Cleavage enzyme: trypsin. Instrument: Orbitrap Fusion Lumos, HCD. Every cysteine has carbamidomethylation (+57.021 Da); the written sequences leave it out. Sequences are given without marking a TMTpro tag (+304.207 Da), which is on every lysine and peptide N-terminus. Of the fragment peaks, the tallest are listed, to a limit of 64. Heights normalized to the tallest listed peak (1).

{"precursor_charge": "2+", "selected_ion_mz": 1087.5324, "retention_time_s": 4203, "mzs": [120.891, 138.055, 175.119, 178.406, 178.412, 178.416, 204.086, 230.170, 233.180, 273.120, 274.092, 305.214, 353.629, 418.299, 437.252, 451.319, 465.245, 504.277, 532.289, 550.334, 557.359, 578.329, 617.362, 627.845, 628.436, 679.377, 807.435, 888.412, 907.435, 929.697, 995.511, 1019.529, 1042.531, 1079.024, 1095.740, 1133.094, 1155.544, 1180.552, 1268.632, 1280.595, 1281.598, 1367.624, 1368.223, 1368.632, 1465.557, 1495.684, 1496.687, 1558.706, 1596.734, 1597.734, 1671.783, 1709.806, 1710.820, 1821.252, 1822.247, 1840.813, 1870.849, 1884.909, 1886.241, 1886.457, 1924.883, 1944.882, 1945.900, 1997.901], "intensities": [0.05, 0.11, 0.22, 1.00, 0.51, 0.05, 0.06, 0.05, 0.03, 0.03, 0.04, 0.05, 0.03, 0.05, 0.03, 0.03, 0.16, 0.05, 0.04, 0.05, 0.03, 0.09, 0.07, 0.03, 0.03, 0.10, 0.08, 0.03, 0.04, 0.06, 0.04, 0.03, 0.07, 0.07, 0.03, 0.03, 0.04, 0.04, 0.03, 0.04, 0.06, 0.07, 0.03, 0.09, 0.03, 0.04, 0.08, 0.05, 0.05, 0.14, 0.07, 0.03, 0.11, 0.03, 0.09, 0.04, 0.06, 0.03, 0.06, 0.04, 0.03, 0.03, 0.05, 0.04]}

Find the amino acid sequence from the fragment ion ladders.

For precursor m/z 1087.5324 and charge 2+: neutral mass 2173.050 Da.

From the C-terminus, the y series, with water plus one proton (19.018) as its origin:
y1 175.119: +156.101 = R
y 504.277: +329.158 = a stretch of undetermined residues
y 617.362: +113.085 = L/I
y 1280.595: +663.233 = a stretch of undetermined residues
y 1367.624: +87.029 = S
y 1495.684: +128.060 = Q
y 1596.734: +101.050 = T
y 1709.806: +113.072 = L/I
How far from the last y ion to MH+? 464.25 = C(+57.02) with the terminal +304.21

The b ladder begins at 1.007 (a proton) and is read from the N-terminus:
b1 465.245: +464.238 = C(+57.02) with the terminal +304.21
b2 578.329: +113.084 = L/I
b3 679.377: +101.048 = T
b4 807.435: +128.058 = Q
b6 995.511: +188.076 = tentatively G + M, or S + T, order unknown
b7 1155.544: +160.033 = C(+57.02)
b8 1268.632: +113.088 = L/I
b 1884.909: +616.277 = a stretch of undetermined residues
MH+ minus water minus the last b ion: 271.14 = tentatively D + R, order unknown

Between the cleavages of b 995.511 and y 1280.595, by the precursor mass: 101.04 = T
Between the cleavages of b 1268.632 and y 617.362, by the precursor mass: 289.07 = tentatively C(+57.02) + E, order unknown
Between the cleavages of b 1884.909 and y 504.277, by the precursor mass: 214.12 = tentatively L/I + T, order unknown
Between the cleavages of b 1884.909 and y 175.119, by the precursor mass: 115.04 = D

Sequence with mass gaps: CLTQSTCL[gap 289.07]L[gap 214.12]DR. L is written for L/I.

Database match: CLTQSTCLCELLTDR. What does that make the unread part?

- C[Carbamidomethyl]E: calculated 289.073, observed 289.07
- LT: calculated 214.132, observed 214.12
The peptide's calculated mass is 2173.050 Da.

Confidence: high, 99%
Peaks accounted for: 175.12 [y1+], 465.25 [b1+], 679.38 [b3+], 578.33 [b2+], 1368.63 [y11+ isotope], 807.44 [b4+], 1079.02 [precursor-NH3++], 1367.62 [y11+], 617.36 [y5+], 1281.60 [y10+ isotope], 1596.73 [y13+], 550.33 [a2+], 504.28 [y4+], 305.21 [whole tag], 1280.60 [y10+], 995.51 [b6+], 1155.54 [b7+], 1495.68 [y12+], 1268.63 [b8+], 1709.81 [y14+], 1884.91 [b13+], 437.25 [a1+], 273.12 [y2-NH3+]